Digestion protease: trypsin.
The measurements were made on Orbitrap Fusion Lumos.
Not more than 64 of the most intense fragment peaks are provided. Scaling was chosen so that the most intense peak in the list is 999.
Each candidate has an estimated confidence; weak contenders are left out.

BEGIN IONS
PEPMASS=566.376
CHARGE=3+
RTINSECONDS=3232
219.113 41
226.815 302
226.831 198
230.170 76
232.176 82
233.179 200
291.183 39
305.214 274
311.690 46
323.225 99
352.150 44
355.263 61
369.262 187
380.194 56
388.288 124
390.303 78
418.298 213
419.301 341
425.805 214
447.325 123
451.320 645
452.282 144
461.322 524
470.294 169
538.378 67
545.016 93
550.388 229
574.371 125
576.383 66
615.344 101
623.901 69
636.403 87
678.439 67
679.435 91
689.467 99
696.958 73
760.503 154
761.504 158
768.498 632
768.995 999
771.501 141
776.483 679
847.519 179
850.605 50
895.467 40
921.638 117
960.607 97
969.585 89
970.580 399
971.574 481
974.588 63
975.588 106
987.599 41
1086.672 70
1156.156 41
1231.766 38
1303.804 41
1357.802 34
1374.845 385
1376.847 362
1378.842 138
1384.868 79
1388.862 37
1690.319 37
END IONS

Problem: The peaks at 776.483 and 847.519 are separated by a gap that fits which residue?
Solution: Observed difference: 71.036. Matching residue: alanine (A). Residue mass: 71.037.

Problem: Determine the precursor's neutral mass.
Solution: Subtract 1.00728 from the m/z and multiply the result by 3: 1696.106 Da.

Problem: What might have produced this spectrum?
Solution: (+304.21)-K(+304.21)LAPEVK(+304.21)
Estimated probability: 99%

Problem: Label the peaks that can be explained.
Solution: 305.214 [tag ion] | 369.262 [b1^2] | 425.805 [b2^2] | 451.320 [y1] | 461.322 [b3^2] | 550.388 [y2] | 574.371 [b5^2] | 623.901 [b6^2] | 679.435 [y3] | 776.483 [y4] | 847.519 [y5] | 850.605 [b2] | 921.638 [b3] | 960.607 [y6]

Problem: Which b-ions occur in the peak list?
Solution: b1, b2, b3, b5 and b6.

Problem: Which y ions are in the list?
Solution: y1, y2, y3, y4, y5 and y6.